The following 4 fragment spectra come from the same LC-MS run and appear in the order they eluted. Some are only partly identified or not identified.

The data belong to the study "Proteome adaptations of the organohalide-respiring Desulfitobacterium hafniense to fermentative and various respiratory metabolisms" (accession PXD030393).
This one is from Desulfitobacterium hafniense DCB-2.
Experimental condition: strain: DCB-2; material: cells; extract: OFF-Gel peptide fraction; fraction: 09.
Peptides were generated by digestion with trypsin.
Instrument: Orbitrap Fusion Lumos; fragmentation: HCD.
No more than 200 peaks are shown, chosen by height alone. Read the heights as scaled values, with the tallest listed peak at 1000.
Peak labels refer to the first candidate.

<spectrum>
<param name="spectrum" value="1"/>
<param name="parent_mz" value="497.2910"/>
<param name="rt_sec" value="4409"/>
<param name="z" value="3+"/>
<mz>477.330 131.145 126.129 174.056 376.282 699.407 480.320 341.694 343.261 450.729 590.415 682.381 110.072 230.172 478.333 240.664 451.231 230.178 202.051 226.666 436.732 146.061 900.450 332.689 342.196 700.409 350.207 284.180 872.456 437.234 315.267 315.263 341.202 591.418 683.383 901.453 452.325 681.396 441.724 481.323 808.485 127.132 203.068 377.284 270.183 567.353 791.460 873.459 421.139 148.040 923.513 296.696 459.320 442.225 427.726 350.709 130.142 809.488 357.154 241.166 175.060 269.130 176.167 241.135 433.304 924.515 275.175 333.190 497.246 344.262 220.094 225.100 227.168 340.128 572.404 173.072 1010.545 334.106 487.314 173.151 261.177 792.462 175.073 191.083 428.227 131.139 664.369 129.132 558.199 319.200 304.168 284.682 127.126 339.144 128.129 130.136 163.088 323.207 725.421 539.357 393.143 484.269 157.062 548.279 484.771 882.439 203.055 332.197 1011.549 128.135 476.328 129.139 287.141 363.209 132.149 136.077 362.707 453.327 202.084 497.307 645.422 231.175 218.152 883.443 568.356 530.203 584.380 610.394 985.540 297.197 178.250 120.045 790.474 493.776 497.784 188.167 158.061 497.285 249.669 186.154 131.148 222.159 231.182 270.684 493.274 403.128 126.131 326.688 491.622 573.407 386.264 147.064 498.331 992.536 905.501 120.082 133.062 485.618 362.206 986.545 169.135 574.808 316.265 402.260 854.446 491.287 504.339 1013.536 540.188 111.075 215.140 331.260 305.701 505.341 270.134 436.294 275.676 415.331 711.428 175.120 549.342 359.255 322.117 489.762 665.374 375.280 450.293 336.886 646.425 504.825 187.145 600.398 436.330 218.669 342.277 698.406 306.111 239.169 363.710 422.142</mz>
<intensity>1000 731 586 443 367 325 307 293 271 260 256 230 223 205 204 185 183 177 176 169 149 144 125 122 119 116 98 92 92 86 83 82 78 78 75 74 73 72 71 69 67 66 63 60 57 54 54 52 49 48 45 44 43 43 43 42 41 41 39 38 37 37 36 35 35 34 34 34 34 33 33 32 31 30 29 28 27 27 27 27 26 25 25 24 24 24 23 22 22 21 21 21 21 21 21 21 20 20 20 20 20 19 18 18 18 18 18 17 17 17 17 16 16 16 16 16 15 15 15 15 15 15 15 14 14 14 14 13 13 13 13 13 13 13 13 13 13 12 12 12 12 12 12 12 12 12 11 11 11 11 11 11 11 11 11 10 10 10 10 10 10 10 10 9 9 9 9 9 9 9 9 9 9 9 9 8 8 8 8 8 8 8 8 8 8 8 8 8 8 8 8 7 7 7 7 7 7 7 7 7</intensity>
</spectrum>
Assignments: 110.072: imm. H | 111.075: imm. H isotope | 126.129: reporter ion | 126.131: reporter ion | 127.126: reporter ion | 127.132: reporter ion | 128.129: reporter ion | 128.135: reporter ion | 129.132: reporter ion | 129.139: reporter ion | 130.136: reporter ion | 130.142: reporter ion | 131.139: reporter ion | 131.145: reporter ion | 131.148: reporter ion | 132.149: reporter ion isotope | 175.073: int(SD-CO) | 187.145: int(LT-CO) | 203.068: int(SD) | 215.140: int(LT) | 225.100: int(HS) | 230.172: cleaved tag | 231.175: cleaved tag isotope | 239.169: y2^2+ | 240.664: b2^2+ | 241.166: b2^2+ isotope | 275.175: b3-H2O^2+ | 275.676: b3-H2O^2+ isotope | 284.180: b3^2+ | 284.682: b3^2+ isotope | 306.111: int(DW[Dioxidation]-CO) | 315.263: a1 | 316.265: a1 isotope | 322.117: int(HSD-H2O) | 332.689: b4-H2O^2+ | 333.190: b4-H2O^2+ isotope | 334.106: int(DW[Dioxidation]) | 340.128: int(HSD) | 341.694: b4^2+ | 342.196: b4^2+ isotope | 343.261: b1 | 344.262: b1 isotope | 359.255: y1-NH3 | 376.282: y1 | 377.284: y1 isotope | 403.128: int(SDW[Dioxidation]-H2O) | 421.139: int(SDW[Dioxidation]) | 422.142: int(SDW[Dioxidation]) isotope | 441.724: b5-H2O^2+ | 442.225: b5-H2O^2+ isotope | 450.729: b5^2+ | 451.231: b5^2+ isotope | 452.325: a2 | 453.327: a2 isotope | 459.320: y2-H2O | 477.330: y2 | 478.333: y2 isotope | 480.320: b2 | 481.323: b2 isotope | 491.287: parent-H2O^3+ | 491.622: parent-NH3^3+ | 539.357: a3 | 549.342: b3-H2O | 558.199: int(HSDW[Dioxidation]) | 567.353: b3 | 568.356: b3 isotope | 572.404: y3-H2O | 573.407: y3-H2O isotope | 590.415: y3 | 591.418: y3 isotope | 664.369: b4-H2O | 665.374: b4-H2O isotope | 682.381: b4 | 683.383: b4 isotope | 790.474: y4-H2O | 791.460: y4-NH3 | 792.462: y4-NH3 isotope | 808.485: y4 | 809.488: y4 isotope | 872.456: a5 | 873.459: a5 isotope | 882.439: b5-H2O | 883.443: b5-H2O isotope | 900.450: b5 | 901.453: b5 isotope | 905.501: y5-H2O | 923.513: y5 | 924.515: y5 isotope | 985.540: a6 | 986.545: a6 isotope | 992.536: y6-H2O | 1010.545: y6 | 1011.549: y6 isotope | 1013.536: b6
Proposed sequence: [TMT6plex]-IHSDW[Dioxidation]LTK[TMT6plex], probability 0.90
Monoisotopic mass: 1488.8342 Da
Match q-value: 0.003

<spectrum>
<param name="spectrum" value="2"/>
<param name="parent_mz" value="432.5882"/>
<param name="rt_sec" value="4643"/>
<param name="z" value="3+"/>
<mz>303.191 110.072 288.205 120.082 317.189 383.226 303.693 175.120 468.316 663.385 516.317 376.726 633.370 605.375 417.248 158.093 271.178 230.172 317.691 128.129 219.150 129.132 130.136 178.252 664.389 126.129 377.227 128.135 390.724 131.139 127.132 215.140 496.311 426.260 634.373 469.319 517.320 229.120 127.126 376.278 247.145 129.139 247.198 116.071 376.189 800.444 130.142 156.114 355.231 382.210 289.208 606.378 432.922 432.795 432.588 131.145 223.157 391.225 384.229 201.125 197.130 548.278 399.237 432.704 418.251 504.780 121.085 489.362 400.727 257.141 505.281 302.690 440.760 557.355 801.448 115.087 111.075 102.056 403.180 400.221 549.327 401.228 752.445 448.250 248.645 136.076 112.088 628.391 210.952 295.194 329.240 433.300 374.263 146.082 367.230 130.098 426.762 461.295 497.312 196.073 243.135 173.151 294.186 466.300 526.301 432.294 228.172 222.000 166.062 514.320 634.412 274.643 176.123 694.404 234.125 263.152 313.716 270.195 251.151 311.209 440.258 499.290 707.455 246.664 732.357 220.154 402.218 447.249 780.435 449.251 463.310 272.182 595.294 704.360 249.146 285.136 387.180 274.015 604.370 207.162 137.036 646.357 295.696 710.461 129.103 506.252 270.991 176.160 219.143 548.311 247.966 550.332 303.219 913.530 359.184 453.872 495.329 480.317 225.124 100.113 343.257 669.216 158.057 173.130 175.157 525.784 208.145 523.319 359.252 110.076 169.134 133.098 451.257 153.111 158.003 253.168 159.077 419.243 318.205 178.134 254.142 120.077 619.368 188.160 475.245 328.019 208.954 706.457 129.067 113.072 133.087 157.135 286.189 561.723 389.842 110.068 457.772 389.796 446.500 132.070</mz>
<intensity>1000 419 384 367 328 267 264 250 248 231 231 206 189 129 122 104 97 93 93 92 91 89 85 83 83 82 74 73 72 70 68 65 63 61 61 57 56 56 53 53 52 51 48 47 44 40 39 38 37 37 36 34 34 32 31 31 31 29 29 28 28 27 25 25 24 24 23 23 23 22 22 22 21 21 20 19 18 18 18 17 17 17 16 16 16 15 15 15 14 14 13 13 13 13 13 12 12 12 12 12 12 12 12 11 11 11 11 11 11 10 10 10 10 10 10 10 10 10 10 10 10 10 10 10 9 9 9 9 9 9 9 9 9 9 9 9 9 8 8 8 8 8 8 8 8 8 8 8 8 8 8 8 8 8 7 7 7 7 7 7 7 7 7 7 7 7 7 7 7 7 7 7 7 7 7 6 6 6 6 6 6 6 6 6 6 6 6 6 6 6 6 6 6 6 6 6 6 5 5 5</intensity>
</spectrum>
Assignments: 102.056: imm. E | 110.072: imm. H | 111.075: imm. H isotope | 112.088: imm. R-NH3 | 120.082: imm. F | 121.085: imm. F isotope | 126.129: reporter ion | 127.126: reporter ion | 127.132: reporter ion | 128.129: reporter ion | 128.135: reporter ion | 129.132: reporter ion | 129.139: reporter ion | 130.136: reporter ion | 130.142: reporter ion | 131.139: reporter ion | 131.145: reporter ion | 158.093: y1-NH3 | 175.120: y1 | 176.123: y1 isotope | 201.125: int(VE-CO) | 215.140: int(EI-CO) | 219.150: int(FV-CO) | 220.154: int(FV-CO) isotope | 223.157: int(IH-CO) | 225.124: int(EI-H2O) | 229.120: int(VE) | 230.172: cleaved tag | 243.135: int(EI) | 247.145: int(FV) | 251.151: int(IH) | 257.141: int(HF-CO) | 270.195: y2-H2O | 271.178: y2-NH3 | 272.182: y2-NH3 isotope | 285.136: int(HF) | 288.205: y2 | 289.208: y2 isotope | 317.189: b3^2+ | 317.691: b3^2+ isotope | 355.231: a1 | 376.189: int(FVE) | 383.226: b1 | 384.229: b1 isotope | 390.724: b4^2+ | 391.225: b4^2+ isotope | 399.237: y3-H2O | 400.221: y3-NH3 | 400.727: y6^2+ | 401.228: y6^2+ isotope | 417.248: y3 | 418.251: y3 isotope | 432.588: parent^3+ | 432.922: parent^3+ isotope | 440.258: b5^2+ | 468.316: a2 | 469.319: a2 isotope | 496.311: b2 | 497.312: b2 isotope | 499.290: y4-NH3 | 504.780: b6^2+ | 505.281: b6^2+ isotope | 516.317: y4 | 517.320: y4 isotope | 605.375: a3 | 606.378: a3 isotope | 633.370: b3 | 634.373: b3 isotope | 646.357: y5-NH3 | 663.385: y5 | 664.389: y5 isotope | 752.445: a4 | 780.435: b4 | 800.444: y6 | 801.448: y6 isotope | 913.530: y7
Proposed sequence: [TMT6plex]-H[Oxidation]IHFVEIR, probability 0.75

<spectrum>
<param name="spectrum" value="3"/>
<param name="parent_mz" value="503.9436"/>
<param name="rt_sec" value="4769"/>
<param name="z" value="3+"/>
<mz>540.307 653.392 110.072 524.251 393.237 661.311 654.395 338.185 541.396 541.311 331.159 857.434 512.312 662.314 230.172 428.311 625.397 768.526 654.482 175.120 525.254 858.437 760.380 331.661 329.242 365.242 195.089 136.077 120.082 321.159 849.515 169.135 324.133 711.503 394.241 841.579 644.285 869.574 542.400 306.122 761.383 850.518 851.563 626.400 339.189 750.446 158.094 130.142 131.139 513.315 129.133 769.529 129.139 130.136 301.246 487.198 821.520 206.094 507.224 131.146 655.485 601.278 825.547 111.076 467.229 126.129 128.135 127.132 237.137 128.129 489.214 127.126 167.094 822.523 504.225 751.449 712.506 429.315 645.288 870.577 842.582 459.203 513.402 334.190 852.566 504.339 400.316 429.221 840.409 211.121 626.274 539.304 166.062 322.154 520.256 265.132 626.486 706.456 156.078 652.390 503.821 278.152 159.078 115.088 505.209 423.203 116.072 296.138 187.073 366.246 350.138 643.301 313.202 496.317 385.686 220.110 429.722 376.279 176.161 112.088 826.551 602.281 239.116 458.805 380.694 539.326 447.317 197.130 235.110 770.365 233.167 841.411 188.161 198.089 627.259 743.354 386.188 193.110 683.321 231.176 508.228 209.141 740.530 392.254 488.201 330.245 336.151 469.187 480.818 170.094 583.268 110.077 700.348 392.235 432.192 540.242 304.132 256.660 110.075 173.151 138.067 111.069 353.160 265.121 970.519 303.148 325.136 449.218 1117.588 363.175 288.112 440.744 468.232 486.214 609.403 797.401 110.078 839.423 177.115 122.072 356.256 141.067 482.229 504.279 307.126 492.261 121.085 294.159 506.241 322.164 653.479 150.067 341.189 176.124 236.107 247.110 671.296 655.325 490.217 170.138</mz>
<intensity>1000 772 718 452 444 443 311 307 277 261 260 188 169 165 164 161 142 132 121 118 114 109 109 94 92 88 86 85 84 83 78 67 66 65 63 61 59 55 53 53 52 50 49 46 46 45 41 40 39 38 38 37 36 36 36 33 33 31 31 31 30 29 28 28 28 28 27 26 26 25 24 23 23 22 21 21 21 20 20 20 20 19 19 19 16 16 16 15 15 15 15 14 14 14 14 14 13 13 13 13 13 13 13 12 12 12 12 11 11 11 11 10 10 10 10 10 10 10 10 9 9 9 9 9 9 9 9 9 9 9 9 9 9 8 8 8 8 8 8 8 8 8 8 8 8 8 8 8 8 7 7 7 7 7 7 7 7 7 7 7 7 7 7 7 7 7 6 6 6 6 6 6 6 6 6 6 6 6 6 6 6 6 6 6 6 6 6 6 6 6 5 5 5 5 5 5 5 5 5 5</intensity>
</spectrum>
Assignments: 110.072: imm. H | 112.088: imm. R-NH3 | 120.082: imm. F | 121.085: imm. F isotope | 126.129: reporter ion | 127.126: reporter ion | 127.132: reporter ion | 128.129: reporter ion | 128.135: reporter ion | 129.133: reporter ion | 129.139: reporter ion | 130.136: reporter ion | 130.142: reporter ion | 131.139: reporter ion | 131.146: reporter ion | 136.077: imm. Y | 158.094: y1-NH3 | 159.078: int(GE-CO) | 167.094: int(HG-CO) | 169.135: int(PV-CO) | 170.138: int(PV-CO) isotope | 175.120: y1 | 176.124: y1 isotope | 187.073: int(GE) | 195.089: int(HG) | 197.130: int(PV) | 209.141: int(VH-CO) | 230.172: cleaved tag | 231.176: cleaved tag isotope | 237.137: int(VH) | 294.159: int(VHG) | 306.122: int(HGE-H2O) | 307.126: int(HGE-H2O) isotope | 321.159: y2-NH3 | 322.154: y5-H2O^2+ | 322.164: y2-NH3 isotope | 324.133: int(HGE) | 325.136: int(HGE) isotope | 331.159: y5^2+ | 331.661: y5^2+ isotope | 334.190: int(PVH) | 338.185: y2 | 339.189: y2 isotope | 350.138: int(GEY) | 365.242: a1 | 366.246: a1 isotope | 380.694: y6^2+ | 393.237: b1 | 394.241: b1 isotope | 423.203: int(VHGE) | 429.221: y7^2+ | 429.722: y7^2+ isotope | 449.218: y3-H2O | 467.229: y3 | 468.232: y3 isotope | 487.198: int(HGEY) | 488.201: int(HGEY) isotope | 506.241: y4-H2O | 507.224: y4-NH3 | 508.228: y4-NH3 isotope | 512.312: a2 | 513.315: a2 isotope | 520.256: int(PVHGE) | 524.251: y4 | 525.254: y4 isotope | 540.307: b2 | 541.311: b2 isotope | 625.397: a3 | 626.400: a3 isotope | 643.301: y5-H2O | 644.285: y5-NH3 | 645.288: y5-NH3 isotope | 653.392: b3 | 654.395: b3 isotope | 661.311: y5 | 662.314: y5 isotope | 683.321: int(PVHGEY) | 743.354: y6-NH3 | 750.446: b4 | 751.449: b4 isotope | 760.380: y6 | 761.383: y6 isotope | 821.520: a5 | 822.523: a5 isotope | 839.423: y7-H2O | 840.409: y7-NH3 | 841.411: y7-NH3 isotope | 849.515: b5 | 850.518: b5 isotope | 857.434: y7 | 858.437: y7 isotope | 970.519: y8 | 1117.588: y9
Proposed sequence: [TMT6plex]-YFIPVHGEYR, probability 0.99
Monoisotopic mass: 1508.7979 Da
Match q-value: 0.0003

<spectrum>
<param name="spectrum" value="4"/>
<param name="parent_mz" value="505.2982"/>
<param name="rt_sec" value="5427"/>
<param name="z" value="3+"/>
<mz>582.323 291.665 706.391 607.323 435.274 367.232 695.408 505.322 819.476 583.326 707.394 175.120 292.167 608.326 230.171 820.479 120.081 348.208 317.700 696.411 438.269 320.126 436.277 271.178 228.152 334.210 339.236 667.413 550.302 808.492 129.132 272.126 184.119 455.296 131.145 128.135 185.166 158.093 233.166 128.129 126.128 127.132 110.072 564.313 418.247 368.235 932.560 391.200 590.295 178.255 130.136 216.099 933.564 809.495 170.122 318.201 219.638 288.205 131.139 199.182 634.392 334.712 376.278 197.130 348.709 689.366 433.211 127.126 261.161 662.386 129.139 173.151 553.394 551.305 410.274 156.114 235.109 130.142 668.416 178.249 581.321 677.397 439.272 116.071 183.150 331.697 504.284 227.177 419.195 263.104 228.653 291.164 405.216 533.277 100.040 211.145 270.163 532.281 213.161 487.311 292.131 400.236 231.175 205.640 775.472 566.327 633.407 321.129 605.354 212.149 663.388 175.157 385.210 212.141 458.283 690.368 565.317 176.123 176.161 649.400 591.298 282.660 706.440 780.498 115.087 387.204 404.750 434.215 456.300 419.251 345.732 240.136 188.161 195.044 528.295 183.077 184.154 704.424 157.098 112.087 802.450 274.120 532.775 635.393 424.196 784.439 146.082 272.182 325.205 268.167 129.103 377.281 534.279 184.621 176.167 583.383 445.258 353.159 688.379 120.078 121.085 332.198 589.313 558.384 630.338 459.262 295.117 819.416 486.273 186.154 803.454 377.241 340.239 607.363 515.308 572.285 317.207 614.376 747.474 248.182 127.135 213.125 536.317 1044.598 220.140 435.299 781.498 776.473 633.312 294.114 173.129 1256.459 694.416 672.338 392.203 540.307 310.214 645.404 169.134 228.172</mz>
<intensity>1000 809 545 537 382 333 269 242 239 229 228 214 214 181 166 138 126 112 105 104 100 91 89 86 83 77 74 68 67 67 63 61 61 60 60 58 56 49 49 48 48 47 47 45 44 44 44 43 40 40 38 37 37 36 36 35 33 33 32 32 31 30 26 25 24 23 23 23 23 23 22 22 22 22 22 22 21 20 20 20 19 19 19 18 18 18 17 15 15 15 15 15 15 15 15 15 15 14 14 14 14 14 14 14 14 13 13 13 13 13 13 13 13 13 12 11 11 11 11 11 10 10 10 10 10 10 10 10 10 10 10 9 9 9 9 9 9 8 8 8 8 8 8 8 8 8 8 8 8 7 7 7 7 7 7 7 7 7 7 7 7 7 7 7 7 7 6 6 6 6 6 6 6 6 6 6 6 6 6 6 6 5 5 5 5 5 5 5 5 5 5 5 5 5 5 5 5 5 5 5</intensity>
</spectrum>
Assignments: no ion series assigned
Proposed sequence: none found